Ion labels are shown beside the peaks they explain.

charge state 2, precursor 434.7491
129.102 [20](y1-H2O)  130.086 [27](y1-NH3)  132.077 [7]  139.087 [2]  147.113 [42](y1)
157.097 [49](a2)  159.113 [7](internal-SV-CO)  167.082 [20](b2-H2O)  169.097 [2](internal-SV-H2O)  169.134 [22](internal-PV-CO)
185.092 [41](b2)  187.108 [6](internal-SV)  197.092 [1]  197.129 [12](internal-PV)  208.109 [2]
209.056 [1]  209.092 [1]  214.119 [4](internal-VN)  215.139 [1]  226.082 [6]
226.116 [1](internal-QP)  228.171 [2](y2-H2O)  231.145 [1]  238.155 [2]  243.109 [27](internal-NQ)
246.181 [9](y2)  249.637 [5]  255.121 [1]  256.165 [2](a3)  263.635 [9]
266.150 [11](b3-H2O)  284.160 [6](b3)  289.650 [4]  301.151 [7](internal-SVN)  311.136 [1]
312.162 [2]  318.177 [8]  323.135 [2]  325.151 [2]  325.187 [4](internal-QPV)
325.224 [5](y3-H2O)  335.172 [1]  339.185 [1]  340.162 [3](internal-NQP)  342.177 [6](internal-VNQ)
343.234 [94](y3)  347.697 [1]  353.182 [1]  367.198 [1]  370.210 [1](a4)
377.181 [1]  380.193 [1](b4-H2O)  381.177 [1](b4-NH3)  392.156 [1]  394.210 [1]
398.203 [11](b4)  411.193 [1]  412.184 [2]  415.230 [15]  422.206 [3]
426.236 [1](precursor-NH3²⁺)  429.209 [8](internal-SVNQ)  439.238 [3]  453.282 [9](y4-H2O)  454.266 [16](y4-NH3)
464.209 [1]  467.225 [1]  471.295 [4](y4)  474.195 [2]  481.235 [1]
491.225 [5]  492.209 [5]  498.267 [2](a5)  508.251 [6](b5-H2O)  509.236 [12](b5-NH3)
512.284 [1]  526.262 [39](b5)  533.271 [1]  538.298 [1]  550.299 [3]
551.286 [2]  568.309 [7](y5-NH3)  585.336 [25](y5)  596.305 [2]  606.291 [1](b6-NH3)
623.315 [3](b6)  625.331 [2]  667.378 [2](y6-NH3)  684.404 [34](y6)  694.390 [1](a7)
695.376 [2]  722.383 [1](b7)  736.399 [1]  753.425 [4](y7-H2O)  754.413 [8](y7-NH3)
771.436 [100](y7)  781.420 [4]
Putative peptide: PSVNQPVK
Reliability: confident, 99%
Modifications: none
Molecular formula: C38H65N11O12
Matched intensity: 85%
Bonds covered: 7 of 7
Order not fixed by the main ion series: none

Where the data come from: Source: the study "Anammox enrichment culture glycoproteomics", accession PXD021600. The study's record names Candidatus Kuenenia stuttgartensis and Candidatus Brocadia sapporoensis. Sample details: material: enrichment culture biomass. The protease here was trypsin. MS/MS on Q Exactive, fragmentation by HCD.